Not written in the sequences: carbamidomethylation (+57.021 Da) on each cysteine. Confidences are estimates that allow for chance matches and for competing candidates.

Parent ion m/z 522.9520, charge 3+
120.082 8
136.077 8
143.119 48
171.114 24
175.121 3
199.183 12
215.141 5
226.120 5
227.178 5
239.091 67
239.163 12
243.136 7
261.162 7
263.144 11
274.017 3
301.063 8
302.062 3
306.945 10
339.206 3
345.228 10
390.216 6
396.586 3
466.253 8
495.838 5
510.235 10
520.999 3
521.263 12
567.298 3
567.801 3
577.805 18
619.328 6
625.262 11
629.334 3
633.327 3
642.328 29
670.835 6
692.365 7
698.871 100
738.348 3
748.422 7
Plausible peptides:
#1 AVLELFDRYDGLR (99%)
Mods: none | Chemical formula: C71H111N19O21 | Theoretical neutral mass: 1565.8202 Da | Precursor error: +8.9 ppm | Cleavages seen: 7 of 12 | Taxon: Homo sapiens | Measured neutral mass: 1565.834 Da
Ions assigned:
- 120.082: Imm-F
- 136.077: Imm-Y
- 143.119: a2
- 171.114: b2
- 175.121: y1
- 215.141: int LE-CO
- 243.136: int LE
- 261.162: int LF
- 345.228: y3
- 390.216: y6 2+
- 466.253: y11 3+
- 521.263: y8 2+
- 577.805: y9 2+
- 633.327: y10-H2O 2+
- 642.328: y10 2+
- 698.871: y11 2+

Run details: Sampled organism(s): Homo sapiens. The digestion used trypsin. The technique used to fragment the peptides was HCD.